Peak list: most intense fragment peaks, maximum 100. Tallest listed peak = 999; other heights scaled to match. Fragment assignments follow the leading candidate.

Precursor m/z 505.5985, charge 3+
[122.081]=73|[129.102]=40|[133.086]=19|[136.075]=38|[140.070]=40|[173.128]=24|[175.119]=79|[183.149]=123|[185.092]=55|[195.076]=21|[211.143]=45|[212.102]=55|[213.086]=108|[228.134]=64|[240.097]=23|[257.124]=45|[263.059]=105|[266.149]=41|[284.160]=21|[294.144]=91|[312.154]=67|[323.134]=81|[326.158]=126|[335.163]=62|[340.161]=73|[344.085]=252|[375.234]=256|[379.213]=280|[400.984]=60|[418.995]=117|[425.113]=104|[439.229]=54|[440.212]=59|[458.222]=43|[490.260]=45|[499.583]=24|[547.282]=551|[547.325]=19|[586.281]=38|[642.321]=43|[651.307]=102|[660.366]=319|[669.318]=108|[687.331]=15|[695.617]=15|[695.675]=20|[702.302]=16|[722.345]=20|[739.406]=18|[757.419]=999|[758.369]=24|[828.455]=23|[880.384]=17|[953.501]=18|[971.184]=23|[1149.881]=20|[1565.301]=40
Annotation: y1 (175.12) | int. PL-CO (183.15) | int. PL (211.14) | b2-H2O (213.09) | int. VQ (228.13) | int. QQ (257.12) | b3-H2O (312.15) | y3 (375.23) | y7 2+ (379.21) | b4-H2O (440.21) | b4 (458.22) | y4 (490.26) | y5 (547.28) | b5 (586.28) | y6 (660.37) | b6-H2O (669.32) | b6 (687.33) | y7-H2O (739.41) | y7 (757.42) | b7 (758.37) | y8 (828.46)
Top candidate: ETVQQTAPLGDSLR - firm, 99%
PTMs: none; Molecular formula: C63H107N19O24; Mass error: +0.0 ppm; Share of listed intensity explained: 63%; Bond coverage: 9 of 13; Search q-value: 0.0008; Taxon: Spironucleus salmonicida; Precursor neutral mass: 1513.774 Da; Order taken from the database: E1-Q4, S12-L13

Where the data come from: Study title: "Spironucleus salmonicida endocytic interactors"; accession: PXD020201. The sample was prepared from Spironucleus salmonicida. The study looks at the endocytic system of Giardia lamblia and related metamonads, including clathrin heavy chain (CHC) and light chain across lineages. For Spironucleus salmonicida, HA-tagged CHC interactors were identified by native (non-cross-linked) co-immunoprecipitation, with co-IPs from non-transgenic wild-type parasites as controls. The protease here was trypsin. Spectra were acquired on Orbitrap Fusion Lumos.